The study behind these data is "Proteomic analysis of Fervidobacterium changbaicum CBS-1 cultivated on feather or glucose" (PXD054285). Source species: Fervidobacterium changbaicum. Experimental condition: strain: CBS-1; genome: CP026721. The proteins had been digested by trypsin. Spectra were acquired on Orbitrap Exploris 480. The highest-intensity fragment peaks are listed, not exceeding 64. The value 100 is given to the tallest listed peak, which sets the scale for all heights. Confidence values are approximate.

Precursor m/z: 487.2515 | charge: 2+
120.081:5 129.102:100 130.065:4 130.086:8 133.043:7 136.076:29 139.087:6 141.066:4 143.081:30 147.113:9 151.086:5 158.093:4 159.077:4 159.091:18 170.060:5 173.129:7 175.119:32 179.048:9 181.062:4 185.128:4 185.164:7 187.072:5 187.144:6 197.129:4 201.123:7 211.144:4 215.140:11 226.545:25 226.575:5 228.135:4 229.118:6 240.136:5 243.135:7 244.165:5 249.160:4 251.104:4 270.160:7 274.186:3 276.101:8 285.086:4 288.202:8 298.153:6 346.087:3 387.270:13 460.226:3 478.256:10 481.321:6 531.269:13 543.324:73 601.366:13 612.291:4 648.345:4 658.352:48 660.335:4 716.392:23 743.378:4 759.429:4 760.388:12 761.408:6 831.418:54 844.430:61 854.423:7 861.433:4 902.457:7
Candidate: AADDDVVLR, 0.99
Formula: C40H68N12O16
Share of listed intensity explained: 23%
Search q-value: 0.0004
Protein: Phosphate butyryltransferase (CBS1_01035, A0ABX5QPS2)
Location: 23-31
Organism: Fervidobacterium changbaicum
Neutral mass: 972.488 Da
Termini: one end was not made by the enzyme
Order taken from the database: D5-V6
Matched peaks:
175.12 y1
288.20 y2
387.27 y3
601.37 y5
716.39 y6
831.42 y7
902.46 y8
143.08 b2
158.09 y1-17
346.09 DDD internal